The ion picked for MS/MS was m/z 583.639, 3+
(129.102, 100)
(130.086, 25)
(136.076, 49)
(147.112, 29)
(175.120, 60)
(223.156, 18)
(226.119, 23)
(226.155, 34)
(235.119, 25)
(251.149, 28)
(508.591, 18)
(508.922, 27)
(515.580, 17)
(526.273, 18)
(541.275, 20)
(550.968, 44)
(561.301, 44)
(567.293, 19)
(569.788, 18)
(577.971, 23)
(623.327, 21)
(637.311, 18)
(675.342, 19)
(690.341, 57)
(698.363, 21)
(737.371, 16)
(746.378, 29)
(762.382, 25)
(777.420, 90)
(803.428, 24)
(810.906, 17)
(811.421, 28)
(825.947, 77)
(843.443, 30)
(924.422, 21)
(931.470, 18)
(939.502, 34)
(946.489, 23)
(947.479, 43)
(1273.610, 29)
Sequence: KPHIYYGSLEEKER
How sure: confident
Calculated mass: 1747.8893 Da
Explained intensity: 38%
Bond coverage: 8 of 13
Protein match: U4/U6 small nuclear ribonucleoprotein Prp4 (PRPF4, O43172)
Location: 27-40
Species: Homo sapiens
Order not fixed by the main ion series: H3-I4, G7-S8, E11-E13
Ion assignments:
  136.076 imm Y
  175.120 y1
  226.155 b2
  508.591 y12³⁺
  508.922 y12³⁺ isotope
  561.301 y4
  577.971 precursor-NH3³⁺
  637.311 y10²⁺
  690.341 y5
  762.382 y12²⁺
  803.428 y6
  810.906 y13²⁺
  946.489 b8
  947.479 y8
  1273.610 y10

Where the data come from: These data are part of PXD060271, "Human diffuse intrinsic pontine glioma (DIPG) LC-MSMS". Taxon: Homo sapiens. The sample: material: cells; extract: anti-Flag immunoprecipitation. Digestion: trypsin. Note that the data were acquired on Q Exactive HF with HCD fragmentation.